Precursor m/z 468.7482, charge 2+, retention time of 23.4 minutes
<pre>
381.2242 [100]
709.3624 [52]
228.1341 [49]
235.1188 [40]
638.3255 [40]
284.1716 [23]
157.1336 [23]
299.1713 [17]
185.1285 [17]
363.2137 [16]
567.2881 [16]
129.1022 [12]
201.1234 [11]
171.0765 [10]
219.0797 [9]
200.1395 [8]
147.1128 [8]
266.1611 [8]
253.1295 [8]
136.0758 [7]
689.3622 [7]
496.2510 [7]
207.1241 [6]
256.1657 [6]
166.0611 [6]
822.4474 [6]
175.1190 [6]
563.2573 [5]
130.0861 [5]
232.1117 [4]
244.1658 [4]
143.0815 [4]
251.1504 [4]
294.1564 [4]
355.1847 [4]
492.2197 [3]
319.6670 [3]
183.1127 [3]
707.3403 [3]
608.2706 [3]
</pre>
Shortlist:
1. [Carbamyl]-ALAAADPHK - 0.99
Mods: carbamylation on the N-terminus
Elemental formula: C40H65N13O13
Theoretical neutral mass: 935.4825 Da
Precursor error: -0.7 ppm
Matched intensity: 83%
Measured neutral mass: 935.482 Da
Fragment annotation: 129.1022 [y1-H2O] | 130.0861 [y1-NH3] | 143.0815 [int. AA] | 147.1128 [y1] | 157.1336 [int. LA-CO] | 185.1285 [int. LA] | 200.1395 [a2] | 207.1241 [int. PH-CO] | 228.1341 [b2] | 235.1188 [int. PH] | 256.1657 [int. LAA] | 266.1611 [y2-H2O] | 284.1716 [y2] | 299.1713 [b3] | 319.6670 [y6(2+)] | 355.1847 [y7(2+)] | 363.2137 [y3-H2O] | 381.2242 [y3] | 496.2510 [y4] | 567.2881 [y5] | 638.3255 [y6] | 709.3624 [y7] | 822.4474 [y8]

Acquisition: organism=Homo sapiens. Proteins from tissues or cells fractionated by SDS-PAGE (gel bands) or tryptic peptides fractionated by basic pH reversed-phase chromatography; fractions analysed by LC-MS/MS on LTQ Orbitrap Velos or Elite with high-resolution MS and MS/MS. Conditions of this sample: clinical group: histologically normal; time: adult; material: CD4+ T cells; extract: basic reversed-phase peptide fractionation; method: basic reversed-phase fractionation, LTQ Orbitrap Elite; fraction: 12. Protein digestion was performed with trypsin. The fragmentation method was HCD.